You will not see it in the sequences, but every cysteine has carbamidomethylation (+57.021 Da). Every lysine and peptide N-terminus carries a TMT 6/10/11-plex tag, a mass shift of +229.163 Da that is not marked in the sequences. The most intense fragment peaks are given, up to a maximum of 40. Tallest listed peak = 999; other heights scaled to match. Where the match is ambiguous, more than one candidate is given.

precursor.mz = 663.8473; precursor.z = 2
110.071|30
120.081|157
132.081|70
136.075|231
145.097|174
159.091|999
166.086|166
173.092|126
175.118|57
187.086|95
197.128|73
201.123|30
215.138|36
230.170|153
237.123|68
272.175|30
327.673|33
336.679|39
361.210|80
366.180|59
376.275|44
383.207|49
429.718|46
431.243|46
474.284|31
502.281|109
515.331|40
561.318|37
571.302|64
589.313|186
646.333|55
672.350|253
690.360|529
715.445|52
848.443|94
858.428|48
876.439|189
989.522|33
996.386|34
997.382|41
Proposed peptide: GGSASTWLTAF [firm]
Cleavages seen: 8 of 10
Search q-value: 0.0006
Source protein: Complement component 5 (C5, A0A0F6QMJ3)
Residues: 1071-1081
Taxon: Bos taurus
Observed mass: 1325.680 Da
Order taken from the database: G1-S3
Explained peaks: 120.08: F immonium, 145.10: TA-28 internal, 159.09: W immonium, 166.09: y1, 173.09: TA internal, 197.13: LT-18 internal, 215.14: LT internal, 230.17: intact tag, 237.12: y2, 431.24: b3, 474.28: a4, 502.28: b4, 561.32: a5, 571.30: b5-18, 589.31: b5, 672.35: b6-18, 690.36: b6, 848.44: a7, 858.43: b7-18, 876.44: b7, 989.52: b8

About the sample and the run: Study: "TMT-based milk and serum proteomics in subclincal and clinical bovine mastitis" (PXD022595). The sample is from Bos taurus. Cleavage enzyme: trypsin. Instrument | Q Exactive.